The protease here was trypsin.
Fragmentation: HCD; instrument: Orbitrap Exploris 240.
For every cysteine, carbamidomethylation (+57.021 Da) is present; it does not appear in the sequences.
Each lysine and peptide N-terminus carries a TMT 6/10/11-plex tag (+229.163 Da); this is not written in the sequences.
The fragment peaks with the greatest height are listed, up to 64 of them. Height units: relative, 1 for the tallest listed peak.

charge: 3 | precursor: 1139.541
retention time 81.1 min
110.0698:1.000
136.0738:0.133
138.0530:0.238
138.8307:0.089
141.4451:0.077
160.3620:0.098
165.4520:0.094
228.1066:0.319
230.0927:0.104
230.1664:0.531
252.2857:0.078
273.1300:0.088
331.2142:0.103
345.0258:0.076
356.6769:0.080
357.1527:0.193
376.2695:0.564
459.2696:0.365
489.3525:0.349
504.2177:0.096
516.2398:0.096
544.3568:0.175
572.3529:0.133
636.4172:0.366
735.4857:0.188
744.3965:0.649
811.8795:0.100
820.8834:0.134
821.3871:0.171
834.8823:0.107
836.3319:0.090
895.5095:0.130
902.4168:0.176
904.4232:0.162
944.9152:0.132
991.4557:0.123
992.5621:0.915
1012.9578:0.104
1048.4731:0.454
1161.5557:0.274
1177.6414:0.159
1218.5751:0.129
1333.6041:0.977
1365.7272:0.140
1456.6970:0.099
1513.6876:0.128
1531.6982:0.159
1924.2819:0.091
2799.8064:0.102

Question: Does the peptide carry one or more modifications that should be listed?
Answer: No modification to report.

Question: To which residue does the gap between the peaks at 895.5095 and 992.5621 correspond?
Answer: The two peaks differ by 97.0526; this matches proline (P), residue mass 97.0528.

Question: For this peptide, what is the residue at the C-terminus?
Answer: Lysine (K).

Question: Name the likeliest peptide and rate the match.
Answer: TQLGDCSGIGDPTHYGYSTGQPCVFIK
Conf.: 0.99

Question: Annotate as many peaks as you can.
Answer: 110.0698 immonium H, 136.0738 immonium Y, 230.1664 intact tag, 331.2142 b1, 357.1527 int PCV, 376.2695 y1, 459.2696 b2, 489.3525 y2, 504.2177 int PCVF, 544.3568 a3, 572.3529 b3, 636.4172 y3, 735.4857 y4, 744.3965 b5, 834.8823 b14(2+), 895.5095 y5, 904.4232 b6, 944.9152 b16(2+), 991.4557 b7, 992.5621 y6, 1048.4731 b8, 1161.5557 b9, 1177.6414 y8, 1218.5751 b10, 1333.6041 b11, 1365.7272 y10, 1513.6876 b13-H2O, 1531.6982 b13

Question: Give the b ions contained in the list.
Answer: b1, b2, b3, b5, b6, b7, b8, b9, b10, b11, b13, b14 and b16.

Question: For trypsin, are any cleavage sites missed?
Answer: Count: 0.

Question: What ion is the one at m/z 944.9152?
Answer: At m/z 944.9152: b16(2+), corresponding to the first 16 residues (TQLGDCSGIGDPTHYG), charge 2+.

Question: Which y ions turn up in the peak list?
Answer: y1, y2, y3, y4, y5, y6, y8 and y10.